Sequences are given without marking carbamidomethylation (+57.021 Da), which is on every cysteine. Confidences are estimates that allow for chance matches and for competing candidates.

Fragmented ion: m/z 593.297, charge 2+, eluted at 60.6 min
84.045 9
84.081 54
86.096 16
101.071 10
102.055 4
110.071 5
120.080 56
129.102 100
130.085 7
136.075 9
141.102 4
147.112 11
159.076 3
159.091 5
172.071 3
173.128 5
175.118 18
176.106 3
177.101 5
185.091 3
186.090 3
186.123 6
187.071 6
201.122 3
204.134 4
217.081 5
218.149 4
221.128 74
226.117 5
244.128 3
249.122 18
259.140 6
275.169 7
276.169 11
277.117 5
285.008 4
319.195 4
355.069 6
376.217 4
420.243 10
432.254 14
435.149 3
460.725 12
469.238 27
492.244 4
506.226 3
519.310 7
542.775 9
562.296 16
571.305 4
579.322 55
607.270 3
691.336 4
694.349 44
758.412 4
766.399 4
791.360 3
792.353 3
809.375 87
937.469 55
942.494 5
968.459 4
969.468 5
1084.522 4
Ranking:
#1 TFKDDFGVTR [0.99]
Chemical formula: C53H80N14O17
Explained intensity: 65%
Backbone bonds with an ion: 8 of 9
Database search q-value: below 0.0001
Neutral mass: 1184.579 Da
Order not fixed by the main ion series: G7-V8
What each peak is: imm(K-NH3) at 84.081, imm(F) at 120.080, internal-VT-CO at 173.128, y1 at 175.118, internal-VT at 201.122, a2 at 221.128, internal-KD at 244.128, b2 at 249.122, y2-NH3 at 259.140, y2 at 276.169, y4 at 432.254, internal-DDFG at 435.149, y8-NH3++ at 460.725, y8++ at 469.238, b4 at 492.244, internal-FKDD at 506.226, y9++ at 542.775, y5-NH3 at 562.296, y5 at 579.322, b5 at 607.270, y6 at 694.349, y7-H2O at 791.360, y7-NH3 at 792.353, y7 at 809.375, y8 at 937.469

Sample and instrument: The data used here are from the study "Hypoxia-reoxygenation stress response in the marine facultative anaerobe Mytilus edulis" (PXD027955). Organism: Mytilus edulis. Recorded for this sample: material: digestive gland mitochondria; extract: phosphoprotein enrichment; treatment: hypoxia-reoxygenation (10 min anoxia, 15 min reoxygenation). Peptides were generated by digestion with trypsin. Mass spectrometer used: Q Exactive.